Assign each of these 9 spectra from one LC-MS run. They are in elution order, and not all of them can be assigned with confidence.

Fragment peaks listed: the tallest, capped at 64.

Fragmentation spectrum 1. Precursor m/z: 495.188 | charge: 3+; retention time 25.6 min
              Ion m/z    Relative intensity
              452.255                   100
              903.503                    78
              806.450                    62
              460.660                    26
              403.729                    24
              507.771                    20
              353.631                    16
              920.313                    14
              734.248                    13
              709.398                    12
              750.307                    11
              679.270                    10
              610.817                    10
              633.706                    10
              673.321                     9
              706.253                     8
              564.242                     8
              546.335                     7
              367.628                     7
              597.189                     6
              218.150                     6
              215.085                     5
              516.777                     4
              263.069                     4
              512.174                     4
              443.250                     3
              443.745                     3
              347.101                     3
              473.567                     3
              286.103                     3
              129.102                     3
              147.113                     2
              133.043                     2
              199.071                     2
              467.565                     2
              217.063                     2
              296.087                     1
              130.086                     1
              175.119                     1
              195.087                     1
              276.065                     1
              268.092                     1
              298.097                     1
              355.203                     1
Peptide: C(+39.99)VC(+57.02)HGHADAC(+57.02)DAK
Confidence in the match: more likely than not, 70%
Ion assignments:
  129.10 y1-H2O
  130.09 y1-NH3
  133.04 immonium C(cam)
  147.11 y1
  215.09 a2
  218.15 y2
  347.10 int. DAC(+57.02)
  367.63 b6++
  460.66 b8++
  564.24 y5
  597.19 b5
  633.71 b11++
  679.27 y6
  706.25 a6
  734.25 b6
  750.31 y7
  920.31 b8

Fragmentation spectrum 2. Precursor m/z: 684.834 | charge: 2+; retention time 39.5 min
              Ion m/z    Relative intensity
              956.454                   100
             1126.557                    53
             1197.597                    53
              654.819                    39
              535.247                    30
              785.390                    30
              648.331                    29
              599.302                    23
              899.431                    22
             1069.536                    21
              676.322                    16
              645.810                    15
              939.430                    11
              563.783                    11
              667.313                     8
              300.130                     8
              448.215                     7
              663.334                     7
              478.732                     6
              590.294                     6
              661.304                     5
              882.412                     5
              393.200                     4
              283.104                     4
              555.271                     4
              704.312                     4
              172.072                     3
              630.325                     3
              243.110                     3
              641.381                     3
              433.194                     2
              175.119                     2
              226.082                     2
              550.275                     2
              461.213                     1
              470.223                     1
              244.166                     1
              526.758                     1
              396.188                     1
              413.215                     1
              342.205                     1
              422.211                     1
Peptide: (+43.01)-QAGLGNHLSGSER
Confidence in the match: about even, 40%
Ion assignments:
  172.07 b1
  175.12 y1
  226.08 b2-NH3
  243.11 b2
  283.10 b3-NH3
  300.13 b3
  393.20 y7++
  396.19 b4-NH3
  413.22 b4
  422.21 int. LGNH
  448.22 y4
  470.22 y9-NH3++
  478.73 y9++
  526.76 y10-NH3++
  535.25 y5
  555.27 y11-NH3++
  563.78 y11++
  590.29 y12-H2O++
  599.30 y12++
  630.33 y6-H2O
  648.33 y6
  676.32 p-NH3++
  704.31 b7-NH3
  785.39 y7
  882.41 y8-NH3
  899.43 y8
  939.43 y9-NH3
  956.45 y9
  1069.54 y10
  1126.56 y11
  1197.60 y12

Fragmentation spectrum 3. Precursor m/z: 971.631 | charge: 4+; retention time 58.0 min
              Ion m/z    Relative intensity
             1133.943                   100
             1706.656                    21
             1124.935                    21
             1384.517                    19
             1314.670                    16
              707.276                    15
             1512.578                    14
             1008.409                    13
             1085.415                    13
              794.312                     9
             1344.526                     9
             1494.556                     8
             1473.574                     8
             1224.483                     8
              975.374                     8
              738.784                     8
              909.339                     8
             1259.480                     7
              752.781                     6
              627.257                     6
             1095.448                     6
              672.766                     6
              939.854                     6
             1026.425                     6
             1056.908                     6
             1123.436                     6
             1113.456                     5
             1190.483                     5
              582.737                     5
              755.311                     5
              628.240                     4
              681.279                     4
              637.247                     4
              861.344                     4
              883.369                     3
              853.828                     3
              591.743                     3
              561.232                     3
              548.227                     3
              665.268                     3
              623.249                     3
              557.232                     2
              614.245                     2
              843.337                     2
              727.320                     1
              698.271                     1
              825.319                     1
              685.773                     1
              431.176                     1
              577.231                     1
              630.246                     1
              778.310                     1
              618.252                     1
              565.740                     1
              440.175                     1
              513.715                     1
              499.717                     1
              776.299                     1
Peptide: (+43.01)-C(+57.02)VHHGGSTFSC(+57.02)AC(+57.02)LPGYAGDGHQC(+57.02)TDVDEC(+57.02)SENR
Confidence in the match: highly likely, 90%
Ion assignments:
  431.18 b8-H2O++
  440.18 b3
  513.72 b9++
  548.23 b10-H2O++
  557.23 b10++
  561.23 int. PGYAGD
  577.23 b4
  628.24 b11-H2O++
  637.25 b11++
  665.27 y5
  672.77 b12++
  752.78 b13++
  776.30 y6-H2O
  778.31 b7
  794.31 y6
  825.32 y13++
  853.83 y14++
  861.34 b8-H2O
  909.34 y7
  939.85 y16++
  975.37 y17++
  1008.41 y8
  1026.43 b9
  1056.91 y18++
  1085.42 y19++
  1095.45 b10-H2O
  1113.46 b10
  1123.44 y9
  1124.94 y20-H2O++
  1133.94 y20++
  1190.48 y21++
  1224.48 y10
  1344.53 b12
  1384.52 y11
  1494.56 y12-H2O
  1512.58 y12
  1706.66 y14

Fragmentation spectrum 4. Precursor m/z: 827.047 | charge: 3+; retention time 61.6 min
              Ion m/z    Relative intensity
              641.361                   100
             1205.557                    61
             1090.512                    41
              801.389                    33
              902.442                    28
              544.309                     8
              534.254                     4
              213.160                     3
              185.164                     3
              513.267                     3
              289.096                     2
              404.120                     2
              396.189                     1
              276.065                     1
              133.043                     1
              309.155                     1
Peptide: IVAGSC(+57.02)VDC(+57.02)QALN(+0.98)TSTC(+57.02)PPNSVK
Confidence in the match: highly likely, 90%
Ion assignments:
  133.04 immonium C(cam)
  185.16 a2
  213.16 b2
  276.07 int. DC(+57.02)
  289.10 int. C(+57.02)Q
  309.16 int. PPN
  396.19 int. PPNS
  404.12 int. DC(+57.02)Q
  544.31 y5
  641.36 y6
  801.39 y7
  902.44 y8
  1090.51 y10
  1205.56 y11

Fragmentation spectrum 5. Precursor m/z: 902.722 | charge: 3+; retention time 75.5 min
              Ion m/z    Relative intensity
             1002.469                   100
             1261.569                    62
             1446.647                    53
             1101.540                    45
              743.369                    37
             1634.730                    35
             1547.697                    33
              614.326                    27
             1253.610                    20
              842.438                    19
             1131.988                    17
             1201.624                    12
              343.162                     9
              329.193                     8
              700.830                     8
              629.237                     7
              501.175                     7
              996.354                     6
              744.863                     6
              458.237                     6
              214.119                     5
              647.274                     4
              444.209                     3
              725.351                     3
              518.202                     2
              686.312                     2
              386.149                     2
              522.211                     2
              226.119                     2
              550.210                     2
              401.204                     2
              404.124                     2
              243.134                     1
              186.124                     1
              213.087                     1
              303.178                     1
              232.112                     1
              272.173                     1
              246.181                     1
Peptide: (+43.01)-GIETPQC(+57.02)DQSTGQC(+57.02)VC(+57.02)VEGVEGPR
Confidence in the match: about even, 50%
Ion assignments:
  186.12 a2
  214.12 b2
  226.12 int. PQ
  243.13 int. IE
  272.17 y2
  329.19 y3
  343.16 b3
  386.15 int. PQC(+57.02)
  404.12 int. QC(+57.02)D
  444.21 b4
  458.24 y4
  501.18 int. PQC(+57.02)D
  614.33 y6
  629.24 int. PQC(+57.02)DQ
  686.31 y12-H2O++
  743.37 y7
  842.44 y8
  1002.47 y9
  1101.54 y10
  1131.99 y20++
  1261.57 y11
  1446.65 y13
  1547.70 y14
  1634.73 y15

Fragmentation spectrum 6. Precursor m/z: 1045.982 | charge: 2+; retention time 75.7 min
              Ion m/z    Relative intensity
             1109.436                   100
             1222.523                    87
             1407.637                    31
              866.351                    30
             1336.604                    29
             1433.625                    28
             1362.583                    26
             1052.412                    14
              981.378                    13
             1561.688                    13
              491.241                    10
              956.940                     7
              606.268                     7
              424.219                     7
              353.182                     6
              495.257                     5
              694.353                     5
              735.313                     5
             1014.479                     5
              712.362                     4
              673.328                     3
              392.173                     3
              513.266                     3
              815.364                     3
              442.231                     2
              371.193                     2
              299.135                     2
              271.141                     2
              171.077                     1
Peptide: ELQAAQ(+0.98)ARLGADMEDVC(+57.02)GR
Confidence in the match: more likely than not, 80%
Runners-up: ELQAAQARLGADMEDVC(+57.02)GR selected as M+1 - less likely, 10%
The 1 Da shift has two readings: isotope or deamidation.
Ion assignments under the best match:
  271.14 int. QAA
  353.18 b3-H2O
  371.19 b3
  392.17 y3
  424.22 b4-H2O
  442.23 b4
  491.24 y4
  495.26 b5-H2O
  513.27 b5
  606.27 y5
  735.31 y6
  866.35 y7
  981.38 y8
  1052.41 y9
  1109.44 y10
  1222.52 y11
  1561.69 y14-NH3

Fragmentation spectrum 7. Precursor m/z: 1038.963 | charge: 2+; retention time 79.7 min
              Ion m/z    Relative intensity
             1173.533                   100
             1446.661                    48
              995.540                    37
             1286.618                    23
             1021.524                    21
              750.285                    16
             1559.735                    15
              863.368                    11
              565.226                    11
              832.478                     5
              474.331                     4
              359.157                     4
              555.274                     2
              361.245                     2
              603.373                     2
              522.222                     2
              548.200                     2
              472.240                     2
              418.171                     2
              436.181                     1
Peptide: ATGQC(+57.02)LC(+57.02)LPNVIGQN(+0.98)C(+57.02)DR
Confidence in the match: about even, 55%
Runners-up: ATGQC(+57.02)LC(+57.02)LPNVIGQ(+0.98)NC(+57.02)DR - less likely, 30%
Localization is not certain.
Ion assignments under the best match:
  750.29 y6
  863.37 y7
  1173.53 y10
  1286.62 y11
  1446.66 y12
  1559.74 y13

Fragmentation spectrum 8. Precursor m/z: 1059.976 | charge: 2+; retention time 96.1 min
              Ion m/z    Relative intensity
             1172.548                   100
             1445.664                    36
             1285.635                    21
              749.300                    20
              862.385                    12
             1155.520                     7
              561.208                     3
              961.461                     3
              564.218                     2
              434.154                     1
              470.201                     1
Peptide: (+43.01)-ATGQC(+57.02)LC(+57.02)LPNVIGQNC(+57.02)DR
Confidence in the match: less likely, 35%
Ion assignments:
  434.15 int. C(+57.02)LC(+57.02)
  561.21 b5
  564.22 y4
  749.30 y6
  862.39 y7
  961.46 y8
  1155.52 y10-NH3
  1172.55 y10
  1285.64 y11
  1445.66 y12

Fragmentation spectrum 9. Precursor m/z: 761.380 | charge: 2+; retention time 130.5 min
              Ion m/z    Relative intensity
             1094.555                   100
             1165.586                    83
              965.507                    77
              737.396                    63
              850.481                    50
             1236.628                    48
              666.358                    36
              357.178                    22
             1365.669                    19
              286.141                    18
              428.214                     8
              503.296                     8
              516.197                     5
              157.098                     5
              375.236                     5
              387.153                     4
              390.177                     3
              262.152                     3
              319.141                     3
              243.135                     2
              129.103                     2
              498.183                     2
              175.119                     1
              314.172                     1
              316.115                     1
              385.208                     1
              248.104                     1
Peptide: (+43.01)-LEAAEDIAYQLSR
Confidence in the match: highly likely, 85%
Ion assignments:
  129.10 a1
  157.10 b1
  175.12 y1
  262.15 y2
  286.14 b2
  316.12 int. AED
  357.18 b3
  375.24 y3
  387.15 int. AAED
  428.21 b4
  503.30 y4
  666.36 y5
  737.40 y6
  850.48 y7
  965.51 y8
  1094.56 y9
  1165.59 y10
  1236.63 y11
  1365.67 y12

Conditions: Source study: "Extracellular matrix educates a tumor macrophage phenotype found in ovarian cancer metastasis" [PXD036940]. The biological source of the sample is Homo sapiens. Decellularized tissue sections; ECM enriched, solubilized in 8 M urea, reduced, alkylated, Lys-C and trypsin digested; label-free nanoUPLC-MS/MS (Orbitrap), Mascot search. The sample: clinical group: ovarian cancer metastasis; extract: ECM enrichment, urea solubilization, trypsin digest. The digestion used trypsin. The instrument in this experiment was Q Exactive.